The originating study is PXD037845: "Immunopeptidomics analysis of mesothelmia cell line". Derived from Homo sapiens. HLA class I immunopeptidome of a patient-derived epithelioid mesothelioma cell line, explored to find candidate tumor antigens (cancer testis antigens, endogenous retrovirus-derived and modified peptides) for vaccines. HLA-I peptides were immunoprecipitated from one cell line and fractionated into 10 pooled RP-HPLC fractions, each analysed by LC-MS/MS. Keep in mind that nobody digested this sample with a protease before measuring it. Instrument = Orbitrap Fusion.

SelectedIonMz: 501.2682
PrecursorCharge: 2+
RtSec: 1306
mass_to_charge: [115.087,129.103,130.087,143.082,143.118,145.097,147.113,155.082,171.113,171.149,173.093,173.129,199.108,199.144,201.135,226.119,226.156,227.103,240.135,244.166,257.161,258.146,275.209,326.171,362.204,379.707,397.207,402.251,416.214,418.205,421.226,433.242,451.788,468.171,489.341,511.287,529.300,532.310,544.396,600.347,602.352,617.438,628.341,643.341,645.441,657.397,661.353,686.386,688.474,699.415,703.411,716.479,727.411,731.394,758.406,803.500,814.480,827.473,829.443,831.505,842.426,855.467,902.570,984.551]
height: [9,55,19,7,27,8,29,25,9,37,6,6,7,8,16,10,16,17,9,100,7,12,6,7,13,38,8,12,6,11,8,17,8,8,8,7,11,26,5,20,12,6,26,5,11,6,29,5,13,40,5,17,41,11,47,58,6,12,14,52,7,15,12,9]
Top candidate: ATAPEVAAGSK [near certain, 99%]
Modified residues: none
Formula: C42H72N12O16
Calculated mass: 1000.5189 Da
Explained intensity: 34%
Cleavages seen: 7 of 10
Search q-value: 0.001
Source protein: Myosin-binding protein H-like (MYBPHL, A2RUH7)
Protein positions: 4-14
Residues whose order the peaks leave open: A1-T2, A8-S10
Marked peaks:
147.113: y1
362.204: y4
433.242: y5
532.310: y6
661.353: y7
758.406: y8
379.707: y8 2+
829.443: y9
173.093: b2
129.103: y1-H2O
130.087: y1-NH3
416.214: y5-NH3
258.146: y6-NH3 2+
643.341: y7-H2O
155.082: b2-H2O
226.119: b3-H2O
145.097: a2
326.171: internal PEV
397.207: internal APEV
Further peaks fit a co-eluting peptide: VVDAKTLKK (2+), giving b2 199.144, y2 275.209, y4 489.341, y5 617.438, y6 688.474, y7 803.500, y8 902.570